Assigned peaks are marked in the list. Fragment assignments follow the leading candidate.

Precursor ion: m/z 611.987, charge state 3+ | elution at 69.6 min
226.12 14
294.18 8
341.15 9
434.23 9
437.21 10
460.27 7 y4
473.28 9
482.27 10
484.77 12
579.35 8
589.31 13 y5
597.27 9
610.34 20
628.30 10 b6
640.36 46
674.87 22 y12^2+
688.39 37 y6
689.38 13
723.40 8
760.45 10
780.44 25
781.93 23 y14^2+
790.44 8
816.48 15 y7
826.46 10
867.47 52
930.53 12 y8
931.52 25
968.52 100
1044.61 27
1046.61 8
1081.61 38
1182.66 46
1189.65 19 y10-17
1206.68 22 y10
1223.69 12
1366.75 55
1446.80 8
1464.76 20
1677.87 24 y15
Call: K[Formyl]DVDAAYLNKVELEAK
Estimated confidence: 0.85
Runners-up: [Formyl]-KDVDAAYLNKVELEAK, probability 0.05
The doubt is over which residue is modified.
Mods: formylation on K1
Calculated mass: 1832.9520 Da
Protein match: Keratin, type II cytoskeletal 4 (KRT4, P19013)
Location: 246-261
Protein's organism: Homo sapiens

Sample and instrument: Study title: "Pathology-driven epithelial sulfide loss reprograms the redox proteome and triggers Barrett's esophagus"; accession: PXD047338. Sample species: Homo sapiens. Sample conditions: material: esophageal biopsy. The peptides result from digestion with trypsin. The experiment used timsTOF Pro 2 as its mass spectrometer.